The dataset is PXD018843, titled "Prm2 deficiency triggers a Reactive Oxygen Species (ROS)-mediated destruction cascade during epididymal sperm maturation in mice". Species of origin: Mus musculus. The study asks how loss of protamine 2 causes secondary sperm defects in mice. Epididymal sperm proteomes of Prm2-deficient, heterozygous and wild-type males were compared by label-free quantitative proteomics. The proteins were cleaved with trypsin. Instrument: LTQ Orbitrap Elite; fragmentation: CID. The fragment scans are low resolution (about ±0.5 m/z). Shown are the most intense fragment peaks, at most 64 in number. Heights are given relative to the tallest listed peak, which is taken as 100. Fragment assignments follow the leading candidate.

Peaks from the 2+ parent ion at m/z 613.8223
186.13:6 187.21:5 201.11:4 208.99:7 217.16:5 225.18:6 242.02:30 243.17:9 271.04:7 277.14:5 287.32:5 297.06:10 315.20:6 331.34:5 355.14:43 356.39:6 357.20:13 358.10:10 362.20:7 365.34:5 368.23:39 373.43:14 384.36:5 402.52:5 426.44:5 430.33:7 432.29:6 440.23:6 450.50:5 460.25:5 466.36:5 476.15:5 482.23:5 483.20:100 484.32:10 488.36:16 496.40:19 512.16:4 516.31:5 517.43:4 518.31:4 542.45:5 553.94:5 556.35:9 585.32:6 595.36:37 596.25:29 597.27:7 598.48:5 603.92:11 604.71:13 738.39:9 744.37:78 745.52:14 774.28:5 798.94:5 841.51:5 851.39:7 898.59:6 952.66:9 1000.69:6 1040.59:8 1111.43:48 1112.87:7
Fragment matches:
- y5, 483.20
- b4, 430.33
- b8, 744.37
- b9 +P, 841.51
- b11 +QA, 1040.59
- b12 +A, 1111.43
- y4-H2O, 368.23
- a3, 315.20
- b6-H2O or b12^2+, 556.35
- p-H2O^2+, 604.71
- y5 iso1, 484.32
- b8 iso1, 745.52
Likeliest peptide: KVN(deam)SGSAVPQAAP, 0.90
PTMs: deamidation on N3 | Theoretical neutral mass: 1225.6303 Da | Explained intensity: 42% | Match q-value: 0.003 | Precursor neutral mass: 1225.630 Da